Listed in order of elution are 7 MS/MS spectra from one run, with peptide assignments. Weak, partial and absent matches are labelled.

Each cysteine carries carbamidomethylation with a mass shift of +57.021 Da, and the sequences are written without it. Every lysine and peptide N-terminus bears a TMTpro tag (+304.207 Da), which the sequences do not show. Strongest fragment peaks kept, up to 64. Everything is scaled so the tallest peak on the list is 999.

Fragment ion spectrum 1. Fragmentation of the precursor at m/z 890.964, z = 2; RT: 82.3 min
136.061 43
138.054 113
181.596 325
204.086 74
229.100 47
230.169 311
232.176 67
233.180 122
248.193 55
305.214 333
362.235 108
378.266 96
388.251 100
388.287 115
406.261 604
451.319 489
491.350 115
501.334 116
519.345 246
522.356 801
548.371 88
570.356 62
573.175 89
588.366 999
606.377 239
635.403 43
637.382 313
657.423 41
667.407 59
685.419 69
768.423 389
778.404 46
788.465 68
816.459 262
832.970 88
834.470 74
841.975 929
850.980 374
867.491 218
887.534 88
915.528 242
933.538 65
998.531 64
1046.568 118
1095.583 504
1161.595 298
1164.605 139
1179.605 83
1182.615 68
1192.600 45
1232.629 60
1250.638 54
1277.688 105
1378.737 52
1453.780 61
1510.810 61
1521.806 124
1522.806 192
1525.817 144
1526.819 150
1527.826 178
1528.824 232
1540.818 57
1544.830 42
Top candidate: TIS[Phospho]PMVMDAK (secure, 99%)
Fragment matches:
136.061 43 ?
138.054 113 ?
181.596 325 ?
204.086 74 ?
229.100 47 internal-PM
230.169 311 ?
232.176 67 ?
233.180 122 ?
248.193 55 ?
305.214 333 intact tag
362.235 108 ?
378.266 96 a1
388.251 100 ?
388.287 115 ?
406.261 604 b1
451.319 489 y1
491.350 115 a2
501.334 116 b2-18
519.345 246 b2
522.356 801 y2
548.371 88 ?
570.356 62 ?
573.175 89 ?
588.366 999 b3-98
606.377 239 ?
635.403 43 ?
637.382 313 y3
657.423 41 ?
667.407 59 ?
685.419 69 b4-98
768.423 389 y4
778.404 46 ?
788.465 68 ?
816.459 262 b5-98
832.970 88 ?
834.470 74 ?
841.975 929 precursor-98^2
850.980 374 ?
867.491 218 y5
887.534 88 ?
915.528 242 b6-98
933.538 65 ?
998.531 64 y6
1046.568 118 b7-98
1095.583 504 y7
1161.595 298 b8-98
1164.605 139 y8-98
1179.605 83 ?
1182.615 68 ?
1192.600 45 ?
1232.629 60 b9-98
1250.638 54 ?
1277.688 105 y9-98
1378.737 52 ?
1453.780 61 ?
1510.810 61 ?
1521.806 124 ?
1522.806 192 ?
1525.817 144 ?
1526.819 150 ?
1527.826 178 ?
1528.824 232 ?
1540.818 57 ?
1544.830 42 ?

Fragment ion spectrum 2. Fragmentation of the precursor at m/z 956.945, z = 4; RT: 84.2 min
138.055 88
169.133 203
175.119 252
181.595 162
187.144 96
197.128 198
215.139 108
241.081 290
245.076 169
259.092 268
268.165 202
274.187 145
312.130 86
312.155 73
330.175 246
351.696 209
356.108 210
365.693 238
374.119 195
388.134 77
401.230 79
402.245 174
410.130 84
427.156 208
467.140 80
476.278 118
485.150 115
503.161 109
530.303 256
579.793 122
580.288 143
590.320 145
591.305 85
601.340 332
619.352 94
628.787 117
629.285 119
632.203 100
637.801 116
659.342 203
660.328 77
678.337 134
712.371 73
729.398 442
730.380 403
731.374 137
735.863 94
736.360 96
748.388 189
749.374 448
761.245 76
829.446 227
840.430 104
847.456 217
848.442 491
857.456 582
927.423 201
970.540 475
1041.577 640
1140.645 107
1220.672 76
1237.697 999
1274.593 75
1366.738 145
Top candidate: GNNS[Phospho]AVGSNADLTIEEDEEEEPVALQQAQQVR (favoured, 70%); alternatively GNNSAVGS[Phospho]NADLTIEEDEEEEPVALQQAQQVR (outside chance, 30%)
The fragments leave the site open.
Fragment matches for the leading candidate:
138.055 88 ?
169.133 203 internal-PV-28
175.119 252 y1
181.595 162 ?
187.144 96 internal-LT-28
197.128 198 internal-PV
215.139 108 internal-LT
241.081 290 internal-EE-18
245.076 169 internal-ED
259.092 268 internal-EE
268.165 202 internal-PVA
274.187 145 y2
312.130 86 ?
312.155 73 ?
330.175 246 ?
351.696 209 ?
356.108 210 internal-EED-18
365.693 238 ?
374.119 195 internal-EED
388.134 77 internal-EEE
401.230 79 ?
402.245 174 y3
410.130 84 ?
427.156 208 ?
467.140 80 ?
476.278 118 b2
485.150 115 ?
503.161 109 internal-EEDE
530.303 256 y4
579.793 122 ?
580.288 143 ?
590.320 145 b3
591.305 85 ?
601.340 332 y5
619.352 94 y11^2
628.787 117 ?
629.285 119 ?
632.203 100 ?
637.801 116 ?
659.342 203 b4-98
660.328 77 ?
678.337 134 ?
712.371 73 y6-17
729.398 442 y6
730.380 403 b5-98
731.374 137 ?
735.863 94 ?
736.360 96 ?
748.388 189 y13^2
749.374 448 ?
761.245 76 ?
829.446 227 b6-98
840.430 104 y7-17
847.456 217 ?
848.442 491 ?
857.456 582 y7
927.423 201 b6
970.540 475 y8
1041.577 640 y9
1140.645 107 y10
1220.672 76 y11-17
1237.697 999 y11
1274.593 75 ?
1366.738 145 y12

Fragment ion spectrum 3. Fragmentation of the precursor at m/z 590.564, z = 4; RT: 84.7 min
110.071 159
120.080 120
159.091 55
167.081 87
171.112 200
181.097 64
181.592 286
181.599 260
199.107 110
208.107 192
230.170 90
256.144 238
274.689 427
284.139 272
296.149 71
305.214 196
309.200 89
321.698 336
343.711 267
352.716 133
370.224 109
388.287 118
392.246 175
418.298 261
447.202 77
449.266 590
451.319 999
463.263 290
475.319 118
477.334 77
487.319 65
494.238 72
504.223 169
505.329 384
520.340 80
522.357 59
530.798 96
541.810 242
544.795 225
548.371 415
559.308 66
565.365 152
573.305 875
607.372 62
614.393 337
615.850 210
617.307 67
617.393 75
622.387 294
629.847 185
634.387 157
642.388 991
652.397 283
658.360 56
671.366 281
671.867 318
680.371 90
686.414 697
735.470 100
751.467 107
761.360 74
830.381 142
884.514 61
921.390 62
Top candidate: SLHPWYGITPTSS[Phospho]PK (secure, 98%)
Fragment matches:
110.071 159 Imm-H
120.080 120 ?
159.091 55 Imm-W
167.081 87 ?
171.112 200 internal-GI
181.097 64 internal-TP-18
181.592 286 ?
181.599 260 ?
199.107 110 internal-TP
208.107 192 ?
230.170 90 ?
256.144 238 internal-PW-28
274.689 427 y2^2
284.139 272 internal-PW
296.149 71 ?
305.214 196 intact tag
309.200 89 y3-98^2
321.698 336 b3^2
343.711 267 ?
352.716 133 y4-98^2
370.224 109 b4^2
388.287 118 ?
392.246 175 b1
418.298 261 ?
447.202 77 internal-PWY
449.266 590 ?
451.319 999 y1
463.263 290 b5^2
475.319 118 ?
477.334 77 a2
487.319 65 b2-18
494.238 72 ?
504.223 169 internal-PWYG
505.329 384 b2
520.340 80 ?
522.357 59 ?
530.798 96 ?
541.810 242 ?
544.795 225 b6^2
548.371 415 y2
559.308 66 ?
565.365 152 ?
573.305 875 b7^2
607.372 62 ?
614.393 337 a3
615.850 210 ?
617.307 67 internal-PWYGI
617.393 75 y3-98
622.387 294 ?
629.847 185 b8^2
634.387 157 ?
642.388 991 b3
652.397 283 ?
658.360 56 ?
671.366 281 b9-18^2
671.867 318 b9-18^2 13C
680.371 90 b9^2
686.414 697 ?
735.470 100 ?
751.467 107 ?
761.360 74 ?
830.381 142 ?
884.514 61 ?
921.390 62 ?

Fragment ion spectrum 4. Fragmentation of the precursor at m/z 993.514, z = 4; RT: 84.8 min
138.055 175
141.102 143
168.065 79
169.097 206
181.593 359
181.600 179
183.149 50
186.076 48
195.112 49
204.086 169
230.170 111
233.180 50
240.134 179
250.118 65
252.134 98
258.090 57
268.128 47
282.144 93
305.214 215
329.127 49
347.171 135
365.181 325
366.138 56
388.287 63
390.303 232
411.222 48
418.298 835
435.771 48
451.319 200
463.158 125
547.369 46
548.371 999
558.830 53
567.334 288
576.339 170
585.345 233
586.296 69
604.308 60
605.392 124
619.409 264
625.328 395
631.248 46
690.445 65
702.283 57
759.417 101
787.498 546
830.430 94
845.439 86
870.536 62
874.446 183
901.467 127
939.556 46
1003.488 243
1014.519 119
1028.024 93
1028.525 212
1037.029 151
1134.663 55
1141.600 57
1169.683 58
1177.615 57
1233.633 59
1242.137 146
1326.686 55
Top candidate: LPEDDEPPARPPAPAGASPLAEPAAPPST[Phospho]PAAPK (probable, 85%); alternatively other (outside chance, 15%)
Fragment matches:
138.055 175 ?
141.102 143 internal-PA-28
168.065 79 ?
169.097 206 internal-PA
181.593 359 ?
181.600 179 ?
183.149 50 ?
186.076 48 ?
195.112 49 internal-PP
204.086 169 ?
230.170 111 ?
233.180 50 ?
240.134 179 internal-APA
250.118 65 ?
252.134 98 ?
258.090 57 ?
268.128 47 ?
282.144 93 internal-PPS
305.214 215 intact tag
329.127 49 ?
347.171 135 ?
365.181 325 ?
366.138 56 ?
388.287 63 ?
390.303 232 a1
411.222 48 internal-PLAE
418.298 835 b1
435.771 48 y6-98^2
451.319 200 y1
463.158 125 internal-PPST[Phospho]
547.369 46 ?
548.371 999 y2
558.830 53 ?
567.334 288 ?
576.339 170 y9-98^2
585.345 233 ?
586.296 69 ?
604.308 60 ?
605.392 124 ?
619.409 264 y3
625.328 395 y9^2
631.248 46 internal-PPST[Phospho]PA
690.445 65 y4
702.283 57 ?
759.417 101 b4
787.498 546 y5
830.430 94 ?
845.439 86 b13^2
870.536 62 y6-98
874.446 183 b5
901.467 127 y15^2
939.556 46 ?
1003.488 243 b6
1014.519 119 ?
1028.024 93 b18-18^2
1028.525 212 b18-17^2
1037.029 151 b18^2
1134.663 55 ?
1141.600 57 ?
1169.683 58 ?
1177.615 57 b21^2
1233.633 59 b22-17^2
1242.137 146 b22^2
1326.686 55 ?

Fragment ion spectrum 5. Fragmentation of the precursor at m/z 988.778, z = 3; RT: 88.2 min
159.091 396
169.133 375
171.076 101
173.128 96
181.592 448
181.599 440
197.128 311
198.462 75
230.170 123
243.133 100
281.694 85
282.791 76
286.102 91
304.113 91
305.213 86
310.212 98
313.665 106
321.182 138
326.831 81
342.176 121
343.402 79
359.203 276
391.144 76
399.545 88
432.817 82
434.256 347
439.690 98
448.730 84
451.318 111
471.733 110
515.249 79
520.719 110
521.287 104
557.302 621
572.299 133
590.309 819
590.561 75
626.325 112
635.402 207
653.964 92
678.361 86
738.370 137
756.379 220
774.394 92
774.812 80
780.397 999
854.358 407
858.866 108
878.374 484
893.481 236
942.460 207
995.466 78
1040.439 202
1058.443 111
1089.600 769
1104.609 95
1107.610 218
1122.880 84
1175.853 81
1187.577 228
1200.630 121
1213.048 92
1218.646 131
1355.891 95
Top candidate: ESS[Phospho]PSWSTDSSLEPVLPGS[Phospho]PTPSR (secure, 98%)
Fragment matches:
159.091 396 Imm-W
169.133 375 internal-PV-28
171.076 101 ?
173.128 96 ?
181.592 448 ?
181.599 440 ?
197.128 311 internal-PV
198.462 75 ?
230.170 123 ?
243.133 100 internal-LE
281.694 85 ?
282.791 76 ?
286.102 91 internal-STD-18
304.113 91 internal-STD
305.213 86 intact tag
310.212 98 internal-PVL
313.665 106 y6-98^2
321.182 138 ?
326.831 81 ?
342.176 121 y3-17
343.402 79 ?
359.203 276 y3
391.144 76 internal-STDS
399.545 88 ?
432.817 82 ?
434.256 347 b1
439.690 98 y8^2
448.730 84 ?
451.318 111 ?
471.733 110 ?
515.249 79 ?
520.719 110 ?
521.287 104 b2
557.302 621 y5
572.299 133 ?
590.309 819 b3-98
590.561 75 ?
626.325 112 y6-98
635.402 207 ?
653.964 92 ?
678.361 86 ?
738.370 137 ?
756.379 220 ?
774.394 92 b5-98
774.812 80 ?
780.397 999 y8-98
854.358 407 b5-18
858.866 108 ?
878.374 484 y8
893.481 236 y9-98
942.460 207 ?
995.466 78 ?
1040.439 202 b6-18
1058.443 111 b6
1089.600 769 y11-98
1104.609 95 ?
1107.610 218 ?
1122.880 84 ?
1175.853 81 ?
1187.577 228 y11
1200.630 121 ?
1213.048 92 ?
1218.646 131 y12-98
1355.891 95 ?

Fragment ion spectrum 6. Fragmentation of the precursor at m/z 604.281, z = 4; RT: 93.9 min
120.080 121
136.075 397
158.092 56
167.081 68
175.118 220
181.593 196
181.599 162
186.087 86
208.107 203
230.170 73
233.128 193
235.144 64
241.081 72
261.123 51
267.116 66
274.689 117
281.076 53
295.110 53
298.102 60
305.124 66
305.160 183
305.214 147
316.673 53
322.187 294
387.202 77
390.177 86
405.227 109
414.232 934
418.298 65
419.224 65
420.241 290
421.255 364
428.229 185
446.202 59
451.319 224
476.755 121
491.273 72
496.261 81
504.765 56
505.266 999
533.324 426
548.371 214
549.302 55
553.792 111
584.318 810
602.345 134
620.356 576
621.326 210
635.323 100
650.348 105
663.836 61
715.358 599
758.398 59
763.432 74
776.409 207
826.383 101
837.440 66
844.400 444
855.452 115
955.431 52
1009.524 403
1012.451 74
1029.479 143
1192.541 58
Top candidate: DLSSS[Phospho]PPGPYGQEMYVFR (favoured, 70%); alternatively DLSS[Phospho]SPPGPYGQEMYVFR (outside chance, 25%)
The fragments leave the site open.
Fragment matches for the leading candidate:
120.080 121 Imm-F
136.075 397 Imm-Y
158.092 56 y1-17
167.081 68 ?
175.118 220 y1
181.593 196 ?
181.599 162 ?
186.087 86 internal-GQ
208.107 203 ?
230.170 73 ?
233.128 193 internal-PY-28
235.144 64 ?
241.081 72 ?
261.123 51 internal-PY
267.116 66 internal-MY-28
274.689 117 ?
281.076 53 ?
295.110 53 internal-MY
298.102 60 ?
305.124 66 ?
305.160 183 y2-17
305.214 147 intact tag
316.673 53 ?
322.187 294 y2
387.202 77 ?
390.177 86 ?
405.227 109 ?
414.232 934 ?
418.298 65 ?
419.224 65 ?
420.241 290 b1
421.255 364 y3
428.229 185 ?
446.202 59 internal-PYGQ
451.319 224 ?
476.755 121 ?
491.273 72 ?
496.261 81 ?
504.765 56 ?
505.266 999 ?
533.324 426 b2
548.371 214 ?
549.302 55 ?
553.792 111 ?
584.318 810 y4
602.345 134 b3-18
620.356 576 b3
621.326 210 ?
635.323 100 ?
650.348 105 ?
663.836 61 ?
715.358 599 y5
758.398 59 ?
763.432 74 ?
776.409 207 b5-98
826.383 101 y6-18
837.440 66 ?
844.400 444 y6
855.452 115 ?
955.431 52 y7-17
1009.524 403 ?
1012.451 74 y8-17
1029.479 143 y8
1192.541 58 y9

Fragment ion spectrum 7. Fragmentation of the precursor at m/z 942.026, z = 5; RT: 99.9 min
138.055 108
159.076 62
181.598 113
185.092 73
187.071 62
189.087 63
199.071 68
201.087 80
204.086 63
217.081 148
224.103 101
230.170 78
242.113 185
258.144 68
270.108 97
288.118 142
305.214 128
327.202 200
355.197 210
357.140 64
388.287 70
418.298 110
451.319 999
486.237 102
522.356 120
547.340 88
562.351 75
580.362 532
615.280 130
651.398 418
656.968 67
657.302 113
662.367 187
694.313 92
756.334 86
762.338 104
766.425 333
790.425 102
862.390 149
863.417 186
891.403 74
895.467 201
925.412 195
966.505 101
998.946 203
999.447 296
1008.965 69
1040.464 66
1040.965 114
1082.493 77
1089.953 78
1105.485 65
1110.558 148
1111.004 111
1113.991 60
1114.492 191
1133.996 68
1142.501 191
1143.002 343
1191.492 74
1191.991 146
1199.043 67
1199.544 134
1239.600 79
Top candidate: LEDQM[Oxidation]QEDREEGS[Phospho]FTEGLSEASLPSGLMEGSAEDAEK (secure, 98%)
Fragment matches:
138.055 108 ?
159.076 62 internal-AS
181.598 113 ?
185.092 73 internal-PS
187.071 62 internal-EG
189.087 63 internal-SE-28
199.071 68 internal-SE-18
201.087 80 internal-EA
204.086 63 ?
217.081 148 internal-SE
224.103 101 internal-PSG-18
230.170 78 ?
242.113 185 internal-PSG
258.144 68 internal-GLS
270.108 97 internal-TEG-18
288.118 142 internal-TEG
305.214 128 intact tag
327.202 200 ?
355.197 210 internal-LPSG
357.140 64 ?
388.287 70 ?
418.298 110 b1
451.319 999 y1
486.237 102 internal-PSGLM
522.356 120 ?
547.340 88 b2
562.351 75 y2-18
580.362 532 y2
615.280 130 internal-PSGLME
651.398 418 y3
656.968 67 ?
657.302 113 ?
662.367 187 b3
694.313 92 ?
756.334 86 ?
762.338 104 ?
766.425 333 y4
790.425 102 b4
862.390 149 b11^2
863.417 186 ?
891.403 74 ?
895.467 201 y5
925.412 195 b13-98^2
966.505 101 y6
998.946 203 b14-98^2
999.447 296 b14-98^2 13C
1008.965 69 ?
1040.464 66 ?
1040.965 114 ?
1082.493 77 ?
1089.953 78 b15-17^2
1105.485 65 ?
1110.558 148 y8
1111.004 111 ?
1113.991 60 b16-98^2
1114.492 191 ?
1133.996 68 ?
1142.501 191 b17-98^2
1143.002 343 b17-98^2 13C
1191.492 74 b17^2
1191.991 146 b17^2 13C
1199.043 67 b18-98^2
1199.544 134 b18-98^2 13C
1239.600 79 y9

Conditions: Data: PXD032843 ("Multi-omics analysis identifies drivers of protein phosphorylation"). Species sampled: Mus musculus. Urea lysis, reduction/alkylation, Lys-C/trypsin digestion, TMT16plex (heart, kidney) or TMT11plex (liver) labelling with pooled reference channel, Fe-NTA phosphopeptide enrichment; nanoLC on Orbitrap Eclipse/Lumos, SPS-MS3, FAIMS. Conditions of this sample: strain: Collaborative Cross strains (mixed in multiplex); material: heart; treatment: fasted 6 hours; extract: Fe-NTA phosphopeptide enrichment; multiplexed samples: male and female mice of 58 Collaborative Cross strains plus pooled reference. Proteins were proteolysed with trypsin. The data were collected using HCD fragmentation.